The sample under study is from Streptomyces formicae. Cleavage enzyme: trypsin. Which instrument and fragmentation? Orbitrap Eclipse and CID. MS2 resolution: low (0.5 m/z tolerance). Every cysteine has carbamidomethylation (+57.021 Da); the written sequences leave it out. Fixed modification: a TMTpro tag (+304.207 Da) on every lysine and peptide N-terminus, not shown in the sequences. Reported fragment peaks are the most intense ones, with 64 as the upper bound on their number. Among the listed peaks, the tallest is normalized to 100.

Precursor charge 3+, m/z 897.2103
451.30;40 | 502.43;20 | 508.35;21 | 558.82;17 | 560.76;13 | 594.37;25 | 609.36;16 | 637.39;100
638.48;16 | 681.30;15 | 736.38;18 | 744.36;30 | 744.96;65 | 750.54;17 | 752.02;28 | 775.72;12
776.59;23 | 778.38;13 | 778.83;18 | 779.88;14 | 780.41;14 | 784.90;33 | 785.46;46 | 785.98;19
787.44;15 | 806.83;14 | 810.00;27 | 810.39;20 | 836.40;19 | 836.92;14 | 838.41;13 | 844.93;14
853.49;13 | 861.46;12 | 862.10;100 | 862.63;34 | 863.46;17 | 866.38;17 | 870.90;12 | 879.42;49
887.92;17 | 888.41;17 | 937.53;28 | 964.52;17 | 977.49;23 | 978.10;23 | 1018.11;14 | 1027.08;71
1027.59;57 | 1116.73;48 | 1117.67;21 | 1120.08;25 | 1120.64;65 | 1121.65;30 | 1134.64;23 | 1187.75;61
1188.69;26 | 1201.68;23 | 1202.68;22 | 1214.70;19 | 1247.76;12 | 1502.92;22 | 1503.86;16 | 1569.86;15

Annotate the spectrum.
y1 451.30
y2 637.39
y3 736.38
y5 964.52
y7 1134.64
y8 1247.76
y11 1502.92
y11++ 752.02
y12++ 787.44
y14++ 879.42
b5 776.59
b9 1116.73
b10 1187.75
b10++ 594.37
b19++ 1027.08
b20++ 1120.64
b19-H2O++ 1018.11
b14++ or y12-H2O++ 778.38
y2 M+1 638.48
b10 M+1 1188.69
y11 M+1 1503.86

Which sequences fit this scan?
1. TVITGVGAIAPTGIGIDLVWK [99%]

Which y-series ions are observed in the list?
y1, y2, y3, y5, y7, y8, y11, y12 and y14.

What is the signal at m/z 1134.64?
m/z 1134.64 is labelled y7, which refers to the last 7 residues (GIDLVWK), charge 1+.

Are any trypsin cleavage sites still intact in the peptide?
Count: 0.